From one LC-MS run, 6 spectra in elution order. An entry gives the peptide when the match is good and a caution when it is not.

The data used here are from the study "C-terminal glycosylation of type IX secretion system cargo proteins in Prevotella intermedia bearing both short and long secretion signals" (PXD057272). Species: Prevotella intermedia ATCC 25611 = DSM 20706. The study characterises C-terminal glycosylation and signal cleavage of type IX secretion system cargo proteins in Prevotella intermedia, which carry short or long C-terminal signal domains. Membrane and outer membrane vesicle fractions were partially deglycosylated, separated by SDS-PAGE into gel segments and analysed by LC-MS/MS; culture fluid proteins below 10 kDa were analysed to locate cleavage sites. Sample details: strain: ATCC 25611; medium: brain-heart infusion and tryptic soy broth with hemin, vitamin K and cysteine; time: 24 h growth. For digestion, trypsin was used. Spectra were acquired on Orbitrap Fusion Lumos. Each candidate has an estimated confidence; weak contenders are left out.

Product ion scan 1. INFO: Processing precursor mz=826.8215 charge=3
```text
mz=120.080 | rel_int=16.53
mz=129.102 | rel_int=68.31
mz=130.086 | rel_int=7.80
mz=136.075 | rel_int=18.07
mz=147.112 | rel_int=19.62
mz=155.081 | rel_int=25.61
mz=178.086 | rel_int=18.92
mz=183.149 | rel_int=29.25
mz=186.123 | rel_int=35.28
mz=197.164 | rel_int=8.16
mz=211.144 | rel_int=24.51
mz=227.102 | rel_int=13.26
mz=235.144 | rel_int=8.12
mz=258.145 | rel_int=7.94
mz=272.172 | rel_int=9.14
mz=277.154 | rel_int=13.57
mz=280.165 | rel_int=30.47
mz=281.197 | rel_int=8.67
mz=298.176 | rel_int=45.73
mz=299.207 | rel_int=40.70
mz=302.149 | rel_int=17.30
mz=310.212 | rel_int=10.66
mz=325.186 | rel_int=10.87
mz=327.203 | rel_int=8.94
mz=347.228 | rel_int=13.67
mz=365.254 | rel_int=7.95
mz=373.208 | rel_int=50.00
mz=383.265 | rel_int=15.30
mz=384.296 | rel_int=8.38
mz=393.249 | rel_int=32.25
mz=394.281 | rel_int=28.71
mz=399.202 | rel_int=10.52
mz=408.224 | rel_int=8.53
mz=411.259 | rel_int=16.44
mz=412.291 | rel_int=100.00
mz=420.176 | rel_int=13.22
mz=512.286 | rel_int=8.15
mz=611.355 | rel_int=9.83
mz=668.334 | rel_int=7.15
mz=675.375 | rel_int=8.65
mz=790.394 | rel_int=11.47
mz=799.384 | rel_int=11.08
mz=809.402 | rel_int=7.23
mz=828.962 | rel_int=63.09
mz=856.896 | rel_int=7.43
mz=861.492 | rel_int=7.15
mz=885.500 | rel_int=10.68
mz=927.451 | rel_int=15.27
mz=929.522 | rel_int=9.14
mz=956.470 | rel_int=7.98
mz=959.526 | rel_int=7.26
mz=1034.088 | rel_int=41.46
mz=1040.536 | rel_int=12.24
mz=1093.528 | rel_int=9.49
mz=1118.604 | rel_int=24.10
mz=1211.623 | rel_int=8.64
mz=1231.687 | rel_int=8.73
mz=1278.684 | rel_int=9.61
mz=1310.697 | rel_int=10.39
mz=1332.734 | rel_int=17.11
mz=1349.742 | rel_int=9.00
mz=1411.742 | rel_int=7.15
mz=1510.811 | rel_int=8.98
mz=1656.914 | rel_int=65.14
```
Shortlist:
  IGKLPISIPAGVTISQKDDVVTVK	0.90
Ion assignments: 129.102 y1-H2O+; 130.086 y1-NH3+; 147.112 y1+; 258.145 int(GVT); 280.165 int(PIS-H2O); 281.197 b3-H2O+; 298.176 int(PIS); 299.207 b3+; 325.186 int(PAGV); 347.228 y3+; 384.296 a4+; 394.281 b4-H2O+; 411.259 int(LPIS); 412.291 b4+; 828.962 y16++; 885.500 y17++; 1034.088 y20++; 1118.604 y10+; 1231.687 y11+; 1332.734 y12+; 1656.914 y16+

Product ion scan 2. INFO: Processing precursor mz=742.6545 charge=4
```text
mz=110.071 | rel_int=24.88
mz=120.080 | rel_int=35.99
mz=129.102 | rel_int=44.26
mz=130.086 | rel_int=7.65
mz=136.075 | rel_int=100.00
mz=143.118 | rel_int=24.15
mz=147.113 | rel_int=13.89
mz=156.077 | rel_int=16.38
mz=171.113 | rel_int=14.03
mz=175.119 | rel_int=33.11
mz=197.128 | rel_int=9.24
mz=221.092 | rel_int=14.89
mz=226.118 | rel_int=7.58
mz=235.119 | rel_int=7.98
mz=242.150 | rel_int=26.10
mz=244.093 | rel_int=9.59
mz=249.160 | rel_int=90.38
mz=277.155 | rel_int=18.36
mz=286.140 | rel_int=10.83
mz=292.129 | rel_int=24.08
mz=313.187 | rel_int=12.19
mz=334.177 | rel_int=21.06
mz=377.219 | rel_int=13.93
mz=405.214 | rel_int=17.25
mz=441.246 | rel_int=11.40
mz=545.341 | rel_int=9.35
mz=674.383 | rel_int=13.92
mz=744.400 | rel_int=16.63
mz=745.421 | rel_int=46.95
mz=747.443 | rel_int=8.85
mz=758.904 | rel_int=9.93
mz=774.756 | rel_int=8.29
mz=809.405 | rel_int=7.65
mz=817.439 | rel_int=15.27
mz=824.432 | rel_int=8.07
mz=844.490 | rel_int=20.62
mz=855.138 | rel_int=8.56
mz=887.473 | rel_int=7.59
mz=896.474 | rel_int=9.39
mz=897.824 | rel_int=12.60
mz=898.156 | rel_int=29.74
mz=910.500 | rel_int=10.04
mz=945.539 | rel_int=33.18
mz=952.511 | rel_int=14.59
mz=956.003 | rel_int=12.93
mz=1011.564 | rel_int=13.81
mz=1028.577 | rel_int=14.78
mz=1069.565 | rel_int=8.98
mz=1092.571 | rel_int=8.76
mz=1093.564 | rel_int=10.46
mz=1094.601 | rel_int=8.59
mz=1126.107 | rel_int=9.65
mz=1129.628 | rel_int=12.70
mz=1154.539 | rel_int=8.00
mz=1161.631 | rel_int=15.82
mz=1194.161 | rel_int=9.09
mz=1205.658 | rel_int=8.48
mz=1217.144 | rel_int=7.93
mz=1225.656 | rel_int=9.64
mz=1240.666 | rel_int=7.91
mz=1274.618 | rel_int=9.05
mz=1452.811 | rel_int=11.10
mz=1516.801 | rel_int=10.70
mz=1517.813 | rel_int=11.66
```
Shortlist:
  IYGAIQALNLHEKPVDIM(ox)TVAEELKR	0.99
Ion assignments: 110.071 immonium H; 136.075 immonium Y; 143.118 int(VA-CO); 171.113 int(VA); 175.119 y1+; 197.128 int(PV); 221.092 int(YG); 242.150 int(IQ); 249.160 a2+; 277.155 b2+; 292.129 int(YGA); 313.187 int(AIQ); 334.177 b3+; 377.219 a4+; 405.214 b4+; 545.341 y4+; 674.383 y5+; 745.421 y6+; 758.904 y13++; 774.756 y20+++; 817.439 y21+++; 844.490 y7+; 855.138 y22+++; 887.473 y15++; 897.824 y24+++; 898.156 y24+++ isotope; 945.539 y8+; 956.003 y16++; 1028.577 y9-CH4SO+; 1069.565 y18++; 1092.571 y9+; 1126.107 y19++; 1129.628 y20-CH4SO++; 1161.631 y20++; 1205.658 y10+; 1217.144 y21-NH3++; 1225.656 y21++; 1452.811 y13-CH4SO+; 1516.801 y13+; 1517.813 y13+ isotope

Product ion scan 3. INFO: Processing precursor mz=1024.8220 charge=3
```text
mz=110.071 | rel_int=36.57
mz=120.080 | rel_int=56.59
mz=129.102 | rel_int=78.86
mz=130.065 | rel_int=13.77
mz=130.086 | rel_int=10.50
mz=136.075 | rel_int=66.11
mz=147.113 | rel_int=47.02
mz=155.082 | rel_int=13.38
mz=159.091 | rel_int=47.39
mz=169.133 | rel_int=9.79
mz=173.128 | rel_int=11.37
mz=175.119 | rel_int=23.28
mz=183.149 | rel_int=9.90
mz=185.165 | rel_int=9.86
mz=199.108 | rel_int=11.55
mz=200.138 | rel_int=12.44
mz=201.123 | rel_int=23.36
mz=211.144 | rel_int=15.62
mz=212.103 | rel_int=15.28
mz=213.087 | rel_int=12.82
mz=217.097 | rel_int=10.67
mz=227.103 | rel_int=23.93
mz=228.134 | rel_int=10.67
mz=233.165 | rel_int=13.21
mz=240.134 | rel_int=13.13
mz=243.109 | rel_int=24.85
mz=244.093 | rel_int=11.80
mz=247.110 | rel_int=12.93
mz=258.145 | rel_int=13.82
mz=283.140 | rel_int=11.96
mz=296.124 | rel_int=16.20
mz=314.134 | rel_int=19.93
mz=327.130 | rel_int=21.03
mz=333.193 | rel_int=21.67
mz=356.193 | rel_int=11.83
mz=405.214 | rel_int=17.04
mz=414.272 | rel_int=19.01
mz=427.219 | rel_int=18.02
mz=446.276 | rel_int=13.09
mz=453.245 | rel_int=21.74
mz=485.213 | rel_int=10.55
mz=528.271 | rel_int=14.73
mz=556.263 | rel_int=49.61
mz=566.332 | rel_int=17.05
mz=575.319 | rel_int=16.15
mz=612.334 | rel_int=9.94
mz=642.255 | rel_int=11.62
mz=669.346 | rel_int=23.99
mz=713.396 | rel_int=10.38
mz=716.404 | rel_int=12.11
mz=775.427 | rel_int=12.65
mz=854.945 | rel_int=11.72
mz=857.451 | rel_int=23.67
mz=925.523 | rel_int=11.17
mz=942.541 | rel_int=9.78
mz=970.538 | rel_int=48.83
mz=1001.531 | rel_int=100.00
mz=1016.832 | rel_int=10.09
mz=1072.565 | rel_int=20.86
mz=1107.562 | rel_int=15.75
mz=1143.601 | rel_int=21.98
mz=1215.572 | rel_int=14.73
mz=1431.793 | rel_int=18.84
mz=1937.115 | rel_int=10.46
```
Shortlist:
  KEFPINQIPNNWEGM(ox)DAAPESLEIWK	0.90
Ion assignments: 120.080 immonium F; 129.102 y1-H2O+; 130.086 y1-NH3+; 147.113 y1+; 159.091 immonium W; 240.134 b2-H2O+; 258.145 b2+; 296.124 int(PES-H2O); 314.134 int(PES); 333.193 y2+; 356.193 b6-H2O++; 405.214 b3+; 427.219 int(PESL); 446.276 y3+; 453.245 int(PINQ); 528.271 y9-NH3++; 556.263 int(PESLE); 566.332 int(PINQI); 575.319 y4+; 669.346 int(PESLEI); 775.427 y6+; 857.451 b7+; 942.541 a8+; 970.538 b8+; 1001.531 y8+; 1072.565 y9+; 1143.601 y10+

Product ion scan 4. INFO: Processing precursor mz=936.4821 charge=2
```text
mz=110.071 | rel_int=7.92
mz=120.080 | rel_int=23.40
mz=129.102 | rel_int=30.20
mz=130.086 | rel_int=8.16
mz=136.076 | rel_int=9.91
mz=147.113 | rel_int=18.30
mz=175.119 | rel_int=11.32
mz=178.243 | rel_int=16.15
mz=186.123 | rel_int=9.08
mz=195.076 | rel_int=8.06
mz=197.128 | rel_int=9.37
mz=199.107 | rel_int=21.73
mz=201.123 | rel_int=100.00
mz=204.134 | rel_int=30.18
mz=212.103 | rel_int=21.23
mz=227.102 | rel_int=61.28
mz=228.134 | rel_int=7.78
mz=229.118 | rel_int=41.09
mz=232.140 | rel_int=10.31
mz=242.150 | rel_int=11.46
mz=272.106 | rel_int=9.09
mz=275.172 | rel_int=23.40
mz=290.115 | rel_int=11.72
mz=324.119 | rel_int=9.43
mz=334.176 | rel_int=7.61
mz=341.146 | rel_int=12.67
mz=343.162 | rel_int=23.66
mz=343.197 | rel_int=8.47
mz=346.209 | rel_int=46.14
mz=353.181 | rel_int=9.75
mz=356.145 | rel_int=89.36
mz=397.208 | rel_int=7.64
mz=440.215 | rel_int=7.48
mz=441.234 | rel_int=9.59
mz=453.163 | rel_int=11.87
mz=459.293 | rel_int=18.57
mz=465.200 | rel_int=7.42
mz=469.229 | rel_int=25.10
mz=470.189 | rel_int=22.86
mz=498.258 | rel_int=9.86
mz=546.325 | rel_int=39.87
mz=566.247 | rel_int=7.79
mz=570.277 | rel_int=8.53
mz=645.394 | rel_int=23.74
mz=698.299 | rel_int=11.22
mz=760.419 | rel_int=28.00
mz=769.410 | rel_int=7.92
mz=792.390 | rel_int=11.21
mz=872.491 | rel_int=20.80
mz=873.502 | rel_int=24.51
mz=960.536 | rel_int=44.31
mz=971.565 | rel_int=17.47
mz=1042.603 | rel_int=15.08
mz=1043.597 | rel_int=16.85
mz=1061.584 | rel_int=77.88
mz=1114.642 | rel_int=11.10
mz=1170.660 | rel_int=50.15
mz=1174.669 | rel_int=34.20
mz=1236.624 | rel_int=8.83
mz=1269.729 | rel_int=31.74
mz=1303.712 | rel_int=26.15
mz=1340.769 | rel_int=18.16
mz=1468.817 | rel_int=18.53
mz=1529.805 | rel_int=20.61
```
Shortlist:
  DINPEEITSLDVSIAAGK	0.99
Ion assignments: 129.102 y1-H2O+; 130.086 y1-NH3+; 147.113 y1+; 186.123 y2-H2O+; 199.107 int(PE-CO); 201.123 a2+; 204.134 y2+; 212.103 int(NP); 227.102 int(PE); 228.134 int(IN); 229.118 b2+; 275.172 y3+; 341.146 int(NPE); 343.162 b3+; 343.197 int(SIAA); 346.209 y4+; 356.145 int(PEE); 440.215 b4+; 459.293 y5+; 469.229 int(PEEI); 470.189 int(NPEE); 546.325 y6+; 570.277 int(PEEIT); 645.394 y7+; 698.299 b6+; 760.419 y8+; 873.502 y9+; 960.536 y10+; 1061.584 y11+; 1174.669 y12+; 1303.712 y13+; 1529.805 y15+
Likely interfering peptide: GTMIGAAVGAAVGAGTGALIGR [z=2] - 175.119 y1+; 232.140 y2+; 290.115 b3+; 872.491 y10+; 971.565 y11+; 1042.603 y12+; 1170.660 y14+; 1269.729 y15+; 1340.769 y16+; 1468.817 y18+

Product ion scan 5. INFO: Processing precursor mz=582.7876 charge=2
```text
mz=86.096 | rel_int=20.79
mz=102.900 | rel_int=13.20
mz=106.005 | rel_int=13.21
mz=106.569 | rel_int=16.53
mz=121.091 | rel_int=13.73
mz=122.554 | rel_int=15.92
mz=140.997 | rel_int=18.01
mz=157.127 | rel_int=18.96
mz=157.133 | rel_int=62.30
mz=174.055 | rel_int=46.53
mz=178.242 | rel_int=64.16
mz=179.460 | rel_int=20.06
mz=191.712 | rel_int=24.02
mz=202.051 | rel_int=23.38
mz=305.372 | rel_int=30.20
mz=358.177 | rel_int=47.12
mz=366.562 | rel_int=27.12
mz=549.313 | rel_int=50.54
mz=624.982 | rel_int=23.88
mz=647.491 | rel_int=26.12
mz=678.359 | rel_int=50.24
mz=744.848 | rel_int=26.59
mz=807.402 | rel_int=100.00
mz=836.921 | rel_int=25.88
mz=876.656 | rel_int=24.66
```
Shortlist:
  DNKQKEQM(ox)K	0.60
  other	0.40
Ion assignments: 358.177 b3+; 807.402 y6+

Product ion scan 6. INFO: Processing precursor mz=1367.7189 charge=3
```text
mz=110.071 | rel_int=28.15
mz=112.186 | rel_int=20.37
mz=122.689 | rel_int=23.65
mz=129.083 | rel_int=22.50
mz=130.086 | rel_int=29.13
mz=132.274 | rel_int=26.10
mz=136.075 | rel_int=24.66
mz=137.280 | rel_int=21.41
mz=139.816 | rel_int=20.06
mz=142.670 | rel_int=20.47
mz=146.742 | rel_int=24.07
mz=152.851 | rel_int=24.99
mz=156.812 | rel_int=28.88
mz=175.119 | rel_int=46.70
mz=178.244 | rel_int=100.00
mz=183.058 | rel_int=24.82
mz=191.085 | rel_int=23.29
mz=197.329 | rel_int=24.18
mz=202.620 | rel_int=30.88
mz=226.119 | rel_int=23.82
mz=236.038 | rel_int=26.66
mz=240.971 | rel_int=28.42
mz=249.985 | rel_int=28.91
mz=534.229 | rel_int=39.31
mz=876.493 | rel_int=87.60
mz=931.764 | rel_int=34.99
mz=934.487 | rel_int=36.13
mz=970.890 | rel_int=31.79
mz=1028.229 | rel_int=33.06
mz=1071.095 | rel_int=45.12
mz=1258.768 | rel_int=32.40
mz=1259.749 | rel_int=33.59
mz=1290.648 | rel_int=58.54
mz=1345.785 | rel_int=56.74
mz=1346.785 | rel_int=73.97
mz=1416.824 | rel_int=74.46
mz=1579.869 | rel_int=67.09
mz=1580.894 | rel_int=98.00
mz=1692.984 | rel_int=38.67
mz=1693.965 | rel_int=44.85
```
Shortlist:
  LITM(ox)DLHADQIQGFFDVPVDHLYASGVLLPYLQSLR	0.60
  other	0.40
Ion assignments: 110.071 immonium H; 136.075 immonium Y; 175.119 y1+; 876.493 y7+; 1071.095 y19++; 1258.768 y11+; 1345.785 y12+; 1346.785 y12+ isotope; 1416.824 y13+; 1579.869 y14+; 1692.984 y15+